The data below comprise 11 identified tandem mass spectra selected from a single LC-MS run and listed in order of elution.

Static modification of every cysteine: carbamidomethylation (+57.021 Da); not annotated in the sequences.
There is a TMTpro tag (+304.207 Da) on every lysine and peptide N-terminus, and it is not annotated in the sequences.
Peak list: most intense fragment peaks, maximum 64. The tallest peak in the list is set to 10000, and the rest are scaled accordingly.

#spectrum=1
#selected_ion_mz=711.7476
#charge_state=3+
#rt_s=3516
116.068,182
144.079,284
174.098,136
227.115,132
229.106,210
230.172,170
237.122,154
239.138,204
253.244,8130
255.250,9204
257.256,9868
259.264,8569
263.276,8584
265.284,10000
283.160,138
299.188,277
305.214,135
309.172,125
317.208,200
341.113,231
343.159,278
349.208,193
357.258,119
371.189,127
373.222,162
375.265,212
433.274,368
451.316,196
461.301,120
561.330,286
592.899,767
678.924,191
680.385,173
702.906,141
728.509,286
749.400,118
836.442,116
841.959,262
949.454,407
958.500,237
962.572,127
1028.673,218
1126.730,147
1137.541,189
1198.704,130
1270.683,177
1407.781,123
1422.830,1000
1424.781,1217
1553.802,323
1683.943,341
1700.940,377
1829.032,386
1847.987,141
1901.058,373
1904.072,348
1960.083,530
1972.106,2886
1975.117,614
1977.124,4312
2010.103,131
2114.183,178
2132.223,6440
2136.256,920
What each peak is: 451.316 is y1; 592.899 is y5(2+); 678.924 is y7(2+); 1700.940 is y10; 433.274 is b1; 561.330 is b2; 949.454 is b6; 1137.541 is b8; 841.959 is b10(2+); 1683.943 is y10-NH3; 305.214 is cleaved tag
Top hit: QQSEGDSTIKK [strong, 90%]
Modified residues: only the fixed ones
Calculated monoisotopic mass: 2132.2259 Da
Precursor mass error: -2.3 ppm
Bond coverage: 6 of 10

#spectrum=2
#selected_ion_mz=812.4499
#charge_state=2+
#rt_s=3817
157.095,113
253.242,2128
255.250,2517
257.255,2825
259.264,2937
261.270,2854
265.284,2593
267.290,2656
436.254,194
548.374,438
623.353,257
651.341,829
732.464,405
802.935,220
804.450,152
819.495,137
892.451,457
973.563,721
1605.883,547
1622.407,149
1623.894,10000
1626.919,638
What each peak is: 548.374 is y2; 732.464 is y4; 819.495 is y5; 973.563 is y7; 436.254 is b1; 651.341 is b3; 892.451 is b6; 623.353 is a3; 1623.894 is precursor
Top hit: MSQPGSPSPK [strong, 90%]
Modified residues: only the fixed ones
Calculated monoisotopic mass: 1622.8947 Da
Precursor mass error: -5.8 ppm
Bond coverage: 5 of 9

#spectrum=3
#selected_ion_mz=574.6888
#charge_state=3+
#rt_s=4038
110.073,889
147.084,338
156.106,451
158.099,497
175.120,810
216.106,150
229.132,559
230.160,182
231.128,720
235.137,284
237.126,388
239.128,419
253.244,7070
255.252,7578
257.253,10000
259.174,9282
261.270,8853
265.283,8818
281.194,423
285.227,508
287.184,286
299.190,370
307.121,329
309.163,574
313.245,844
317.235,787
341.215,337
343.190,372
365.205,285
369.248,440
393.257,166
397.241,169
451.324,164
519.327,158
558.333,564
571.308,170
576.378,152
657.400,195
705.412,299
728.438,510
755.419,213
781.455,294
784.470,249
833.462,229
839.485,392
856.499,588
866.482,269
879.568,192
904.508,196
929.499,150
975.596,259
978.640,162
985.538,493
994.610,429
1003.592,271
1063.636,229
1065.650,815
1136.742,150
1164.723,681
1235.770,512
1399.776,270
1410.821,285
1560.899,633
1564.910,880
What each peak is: 175.120 is y1; 558.333 is y5; 657.400 is y6; 728.438 is y7; 856.499 is y8; 985.538 is y9; 994.610 is b3; 1065.650 is b4; 1164.723 is b5; 1235.770 is b6
Top hit: KEQAVALAQR [strong, 90%]
Modified residues: only the fixed ones
Calculated monoisotopic mass: 1721.0445 Da
Precursor mass error: +0.0 ppm
Bond coverage: 7 of 9
Protein's organism: Cricetulus griseus

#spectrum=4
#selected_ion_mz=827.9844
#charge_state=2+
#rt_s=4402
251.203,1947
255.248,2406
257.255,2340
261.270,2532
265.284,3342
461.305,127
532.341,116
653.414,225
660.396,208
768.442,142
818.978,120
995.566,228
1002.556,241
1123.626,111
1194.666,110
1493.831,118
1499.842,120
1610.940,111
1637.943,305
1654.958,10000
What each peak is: 653.414 is y3; 768.442 is y4; 995.566 is y7; 1123.626 is y8; 1194.666 is y9; 461.305 is b2; 532.341 is b3; 660.396 is b4; 1002.556 is b8; 818.978 is precursor-H2O(2+); 1654.958 is precursor
Top hit: GVAQGGLDTTK [strong, 90%]
Modified residues: only the fixed ones
Calculated monoisotopic mass: 1653.9547 Da
Precursor mass error: -0.3 ppm
Bond coverage: 5 of 10

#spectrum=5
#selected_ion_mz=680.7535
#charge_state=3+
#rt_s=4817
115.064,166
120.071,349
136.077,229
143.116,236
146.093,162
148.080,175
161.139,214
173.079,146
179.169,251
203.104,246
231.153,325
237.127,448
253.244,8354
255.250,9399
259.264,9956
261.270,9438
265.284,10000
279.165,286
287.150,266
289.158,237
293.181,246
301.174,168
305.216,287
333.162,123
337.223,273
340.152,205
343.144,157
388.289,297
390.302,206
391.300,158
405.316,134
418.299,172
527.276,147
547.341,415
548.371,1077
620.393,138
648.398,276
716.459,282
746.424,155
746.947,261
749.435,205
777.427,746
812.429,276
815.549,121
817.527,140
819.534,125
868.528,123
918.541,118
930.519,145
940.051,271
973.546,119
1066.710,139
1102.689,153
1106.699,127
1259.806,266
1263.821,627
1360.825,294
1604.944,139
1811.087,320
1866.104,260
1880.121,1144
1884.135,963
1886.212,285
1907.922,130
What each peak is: 548.371 is y2; 1263.821 is y6; 418.299 is b1; 547.341 is b2; 648.398 is b3; 777.427 is b4; 973.546 is b6; 746.947 is b8(2+); 1604.944 is y9-H2O; 390.302 is a1; 620.393 is a3; 749.435 is a4; 305.216 is cleaved tag
Top hit: IETEPVSKPK [strong, 90%]
Modified residues: only the fixed ones
Calculated monoisotopic mass: 2039.2448 Da
Precursor mass error: -3.0 ppm
Bond coverage: 6 of 9

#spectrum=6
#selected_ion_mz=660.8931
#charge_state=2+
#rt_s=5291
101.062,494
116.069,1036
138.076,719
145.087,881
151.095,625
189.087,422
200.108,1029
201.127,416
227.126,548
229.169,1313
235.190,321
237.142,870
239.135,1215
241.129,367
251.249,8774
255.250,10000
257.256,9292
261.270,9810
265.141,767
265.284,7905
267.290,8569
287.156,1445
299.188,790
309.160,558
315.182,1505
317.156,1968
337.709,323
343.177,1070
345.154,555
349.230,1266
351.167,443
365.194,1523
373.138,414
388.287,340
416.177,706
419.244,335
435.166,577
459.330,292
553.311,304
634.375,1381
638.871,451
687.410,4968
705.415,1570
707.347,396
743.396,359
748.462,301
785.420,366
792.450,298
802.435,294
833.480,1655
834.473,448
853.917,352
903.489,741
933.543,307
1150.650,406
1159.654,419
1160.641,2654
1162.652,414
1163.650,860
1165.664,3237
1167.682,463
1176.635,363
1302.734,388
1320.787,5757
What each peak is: 687.410 is y6; 802.435 is y7; 903.489 is y8; 634.375 is b3; 705.415 is b4; 833.480 is b5; 785.420 is y7-NH3; 1320.787 is precursor
Top hit: LTDAQVLTR [strong, 90%]
Modified residues: only the fixed ones
Calculated monoisotopic mass: 1319.7734 Da
Precursor mass error: -1.3 ppm
Bond coverage: 5 of 8

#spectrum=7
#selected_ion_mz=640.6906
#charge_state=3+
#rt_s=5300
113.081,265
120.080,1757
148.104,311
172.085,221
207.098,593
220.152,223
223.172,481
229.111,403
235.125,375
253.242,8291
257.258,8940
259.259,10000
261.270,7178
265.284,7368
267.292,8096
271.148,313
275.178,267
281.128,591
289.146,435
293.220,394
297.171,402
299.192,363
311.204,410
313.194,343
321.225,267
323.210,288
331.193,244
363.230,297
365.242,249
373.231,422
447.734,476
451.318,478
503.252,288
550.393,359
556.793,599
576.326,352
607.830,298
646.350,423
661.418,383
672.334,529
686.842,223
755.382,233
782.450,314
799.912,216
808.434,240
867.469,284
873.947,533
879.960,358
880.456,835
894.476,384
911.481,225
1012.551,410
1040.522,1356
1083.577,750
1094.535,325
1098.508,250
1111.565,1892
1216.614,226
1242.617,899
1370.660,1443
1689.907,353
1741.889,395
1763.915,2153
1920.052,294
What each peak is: 451.318 is y1; 550.393 is y2; 911.481 is b5; 1040.522 is b6; 1111.565 is b7; 1242.617 is b8; 1370.660 is b9; 661.418 is y3-NH3; 646.350 is b3-NH3; 894.476 is b5-NH3; 447.734 is b5-NH3(2+); 1094.535 is b7-NH3; 1083.577 is a7; 1920.052 is precursor; 120.080 is imm(F)
Top hit: RDSFTEAMQVK [strong, 90%]
Modified residues: only the fixed ones
Calculated monoisotopic mass: 1919.0432 Da
Precursor mass error: +3.5 ppm
Bond coverage: 6 of 10
Protein's organism: Cricetulus griseus

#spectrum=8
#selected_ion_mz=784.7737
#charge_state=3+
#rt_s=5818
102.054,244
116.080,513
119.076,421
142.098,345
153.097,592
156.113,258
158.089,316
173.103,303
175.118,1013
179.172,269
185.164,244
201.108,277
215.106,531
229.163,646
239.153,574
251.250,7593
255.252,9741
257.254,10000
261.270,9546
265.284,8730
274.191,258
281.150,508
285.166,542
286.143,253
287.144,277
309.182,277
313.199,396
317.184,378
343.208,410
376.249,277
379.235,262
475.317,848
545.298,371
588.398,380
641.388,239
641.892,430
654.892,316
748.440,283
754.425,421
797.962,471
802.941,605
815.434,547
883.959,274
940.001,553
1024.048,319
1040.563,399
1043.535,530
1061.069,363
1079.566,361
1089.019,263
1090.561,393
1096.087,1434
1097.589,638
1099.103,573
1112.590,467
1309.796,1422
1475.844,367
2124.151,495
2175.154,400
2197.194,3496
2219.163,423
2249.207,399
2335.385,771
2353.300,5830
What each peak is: 175.118 is y1; 274.191 is y2; 545.298 is y5; 815.434 is y8; 1043.535 is y10; 1475.844 is y11; 802.941 is y12(2+); 376.249 is b1; 475.317 is b2; 588.398 is b3; 748.440 is b4; 1309.796 is b6; 797.962 is b9(2+); 102.054 is imm(E)
Top hit: AVLCEKPMGVNAAEVR [strong, 90%]
Modified residues: only the fixed ones
Calculated monoisotopic mass: 2351.2951 Da
Precursor mass error: +1.8 ppm
Bond coverage: 11 of 15

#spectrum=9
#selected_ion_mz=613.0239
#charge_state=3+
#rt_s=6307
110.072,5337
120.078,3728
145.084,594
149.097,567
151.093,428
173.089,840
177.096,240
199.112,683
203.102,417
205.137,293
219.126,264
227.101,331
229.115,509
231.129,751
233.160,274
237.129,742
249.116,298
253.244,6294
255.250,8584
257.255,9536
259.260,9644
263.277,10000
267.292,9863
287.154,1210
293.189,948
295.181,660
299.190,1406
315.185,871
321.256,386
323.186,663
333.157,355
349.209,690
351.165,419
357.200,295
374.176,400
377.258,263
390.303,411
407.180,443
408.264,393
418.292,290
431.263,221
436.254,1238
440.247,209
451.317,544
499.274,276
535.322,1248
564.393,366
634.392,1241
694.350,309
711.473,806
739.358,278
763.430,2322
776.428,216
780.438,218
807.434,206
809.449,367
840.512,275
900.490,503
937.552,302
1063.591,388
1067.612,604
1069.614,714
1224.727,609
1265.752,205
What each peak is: 451.317 is y1; 711.473 is y3; 840.512 is y4; 937.552 is y5; 436.254 is b1; 535.322 is b2; 634.392 is b3; 763.430 is b4; 900.490 is b5; 499.274 is b6(2+); 408.264 is a1; 110.072 is imm(H); 120.078 is imm(F)
Top hit: MVVEHPEFLK [very strong, 99%]
Modified residues: only the fixed ones
Calculated monoisotopic mass: 1836.0465 Da
Precursor mass error: +1.8 ppm
Bond coverage: 8 of 9

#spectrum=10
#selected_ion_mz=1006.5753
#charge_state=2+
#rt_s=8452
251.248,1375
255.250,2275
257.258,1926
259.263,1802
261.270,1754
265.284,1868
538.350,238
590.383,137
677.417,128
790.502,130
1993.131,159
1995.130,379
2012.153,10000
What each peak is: 538.350 is y2; 590.383 is b3; 677.417 is b4; 790.502 is b5; 2012.153 is precursor
Top hit: TLASLAQELQDSK [strong, 90%]
Modified residues: only the fixed ones
Calculated monoisotopic mass: 2011.1447 Da
Precursor mass error: -4.3 ppm
Bond coverage: 4 of 12

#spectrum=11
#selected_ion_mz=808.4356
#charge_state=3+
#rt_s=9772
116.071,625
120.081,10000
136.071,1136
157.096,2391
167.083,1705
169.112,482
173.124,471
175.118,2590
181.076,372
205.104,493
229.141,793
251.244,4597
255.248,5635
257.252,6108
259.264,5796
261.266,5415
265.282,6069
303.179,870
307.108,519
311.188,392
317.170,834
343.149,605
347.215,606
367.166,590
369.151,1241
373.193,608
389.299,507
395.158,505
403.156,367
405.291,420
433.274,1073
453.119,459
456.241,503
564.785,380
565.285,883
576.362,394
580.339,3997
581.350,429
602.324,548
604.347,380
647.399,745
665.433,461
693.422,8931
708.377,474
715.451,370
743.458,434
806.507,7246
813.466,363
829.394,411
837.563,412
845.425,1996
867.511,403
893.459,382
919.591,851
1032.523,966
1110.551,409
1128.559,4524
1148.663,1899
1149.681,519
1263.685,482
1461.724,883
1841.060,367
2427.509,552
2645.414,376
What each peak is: 175.118 is y1; 303.179 is y2; 602.324 is y5; 1128.559 is y10; 564.785 is y10(2+); 433.274 is b1; 580.339 is b2; 693.422 is b3; 806.507 is b4; 919.591 is b5; 1148.663 is b7; 1110.551 is y10-H2O; 665.433 is a3; 456.241 is internal ILND; 120.081 is imm(F)
Top hit: QFLILNDFPSVNEAIDQR [very strong, 99%]
Modified residues: only the fixed ones
Calculated monoisotopic mass: 2422.2817 Da
Precursor mass error: +1.3 ppm
Bond coverage: 10 of 17

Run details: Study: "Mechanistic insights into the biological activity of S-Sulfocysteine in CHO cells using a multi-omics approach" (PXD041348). This sample is of Cricetulus griseus origin. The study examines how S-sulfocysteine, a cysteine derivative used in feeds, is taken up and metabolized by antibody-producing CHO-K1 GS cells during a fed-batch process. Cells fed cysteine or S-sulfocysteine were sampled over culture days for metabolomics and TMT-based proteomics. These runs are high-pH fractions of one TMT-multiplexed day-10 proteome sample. Cell pellets lysed in RIPA, reduced/alkylated, on-bead trypsin digestion (KingFisher), TMTpro 16plex labeling, mixed, high-pH reversed-phase fractionation; nanoLC on Aurora C18 column with timsTOF Pro in DDA-PASEF positive mode. The peptides come from proteins digested with trypsin. Acquisition was done on timsTOF Pro.